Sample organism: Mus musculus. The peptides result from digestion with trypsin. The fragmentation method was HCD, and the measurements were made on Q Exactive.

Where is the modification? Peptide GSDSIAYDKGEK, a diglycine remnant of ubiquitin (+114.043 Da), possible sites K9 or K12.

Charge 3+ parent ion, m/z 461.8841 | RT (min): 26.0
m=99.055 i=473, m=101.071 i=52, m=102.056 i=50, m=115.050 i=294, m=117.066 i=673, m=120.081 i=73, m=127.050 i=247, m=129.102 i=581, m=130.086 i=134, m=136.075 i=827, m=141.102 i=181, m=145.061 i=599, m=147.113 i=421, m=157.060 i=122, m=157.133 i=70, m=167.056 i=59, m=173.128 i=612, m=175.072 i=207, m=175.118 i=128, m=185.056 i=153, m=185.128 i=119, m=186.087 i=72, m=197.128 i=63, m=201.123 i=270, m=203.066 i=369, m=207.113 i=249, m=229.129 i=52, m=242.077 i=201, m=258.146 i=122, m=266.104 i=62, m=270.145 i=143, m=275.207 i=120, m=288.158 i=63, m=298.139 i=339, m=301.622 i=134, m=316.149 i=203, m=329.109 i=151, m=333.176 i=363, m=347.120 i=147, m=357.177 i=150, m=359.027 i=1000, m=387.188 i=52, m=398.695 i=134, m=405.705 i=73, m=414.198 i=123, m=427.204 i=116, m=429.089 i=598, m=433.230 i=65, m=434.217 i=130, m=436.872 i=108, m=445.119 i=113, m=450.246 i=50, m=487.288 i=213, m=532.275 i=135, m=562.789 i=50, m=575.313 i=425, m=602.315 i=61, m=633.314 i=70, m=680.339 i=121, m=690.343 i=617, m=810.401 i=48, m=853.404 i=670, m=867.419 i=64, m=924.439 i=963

The site that agrees with y(1)+ at 147.113 and y(3)+ at 333.176 is K9 and not K12. It sits on K9: GSDSIAYDK[GG]GEK.

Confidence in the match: high, 99%
Fragment assignments: 147.113 (y(1)+); 333.176 (y(3)+); 575.313 (y(4)+); 288.158 (y(4)++); 690.343 (y(5)+); 853.404 (y(6)+); 427.204 (y(6)++); 924.439 (y(7)+); 562.789 (y(9)++); 145.061 (b(2)+); 347.120 (b(4)+); 129.102 (y(1)-H2O+); 130.086 (y(1)-NH3+); 258.146 (y(2)-H2O+); 316.149 (y(3)-NH3+); 127.050 (b(2)-H2O+); 242.077 (b(3)-H2O+); 329.109 (b(4)-H2O+); 117.066 (a(2)+); 157.133 (int IA-CO); 173.128 (int SI-CO); 175.072 (int SD-CO); 185.056 (int SD-H2O); 185.128 (int IA); 201.123 (int SI); 203.066 (int SD); 387.188 (int DSIA); 102.056 (immonium E); 136.075 (immonium Y)